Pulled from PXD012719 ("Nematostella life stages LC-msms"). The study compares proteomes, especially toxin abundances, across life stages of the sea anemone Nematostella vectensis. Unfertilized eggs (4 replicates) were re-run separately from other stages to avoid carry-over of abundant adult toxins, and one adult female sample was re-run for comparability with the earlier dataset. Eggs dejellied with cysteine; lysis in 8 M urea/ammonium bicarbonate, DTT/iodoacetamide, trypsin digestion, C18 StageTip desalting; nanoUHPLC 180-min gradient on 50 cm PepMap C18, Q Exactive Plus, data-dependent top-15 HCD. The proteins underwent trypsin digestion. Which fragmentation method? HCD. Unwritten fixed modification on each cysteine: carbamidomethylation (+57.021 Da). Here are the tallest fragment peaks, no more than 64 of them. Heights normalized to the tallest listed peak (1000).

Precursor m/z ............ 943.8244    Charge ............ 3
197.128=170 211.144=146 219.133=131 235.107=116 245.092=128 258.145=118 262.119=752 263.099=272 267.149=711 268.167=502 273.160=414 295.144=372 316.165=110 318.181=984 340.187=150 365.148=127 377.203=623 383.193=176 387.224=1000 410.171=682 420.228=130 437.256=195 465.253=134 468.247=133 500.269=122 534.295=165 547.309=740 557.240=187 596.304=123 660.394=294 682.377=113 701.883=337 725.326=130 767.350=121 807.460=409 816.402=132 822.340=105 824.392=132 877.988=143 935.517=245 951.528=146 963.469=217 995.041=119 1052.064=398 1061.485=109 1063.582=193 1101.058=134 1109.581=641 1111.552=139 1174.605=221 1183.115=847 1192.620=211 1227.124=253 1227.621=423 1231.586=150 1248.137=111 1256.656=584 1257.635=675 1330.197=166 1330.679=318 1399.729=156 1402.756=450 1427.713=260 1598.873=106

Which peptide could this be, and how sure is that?
* GLFFFDNSFRPVPLEQQFIGITEK (almost certain)

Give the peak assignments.
- 197.13: int. PV
- 211.14: int. PL
- 235.11: int. SF
- 258.15: y2-H2O
- 267.15: int. FF-CO
- 295.14: int. FF
- 318.18: b3
- 340.19: int. PLE
- 377.20: y3
- 410.17: int. FFD
- 437.26: a4
- 465.25: b4
- 468.25: int. PLEQ
- 547.31: y5
- 557.24: int. FFFD
- 596.30: int. PLEQQ
- 660.39: y6
- 701.88: y12++
- 807.46: y7
- 877.99: y15++
- 935.52: y8
- 951.53: y16++
- 995.04: y17++
- 1052.06: y18++
- 1063.58: y9
- 1101.06: y19-NH3++
- 1109.58: y19++
- 1174.61: y10-H2O
- 1183.12: y20++
- 1192.62: y10
- 1227.12: b21++
- 1227.62: b21++ 13C
- 1231.59: b10
- 1248.14: y21-NH3++
- 1256.66: y21++
- 1330.20: y22++
- 1402.76: y12
- 1427.71: b12
- 1598.87: y14

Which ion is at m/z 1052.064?
m/z 1052.064 = y18++; the last 18 residues (NSFRPVPLEQQFIGITEK), charge 2+.

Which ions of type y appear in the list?
y3, y5, y6, y7, y8, y9, y10, y12, y14, y15, y16, y17, y18, y19, y20, y21 and y22.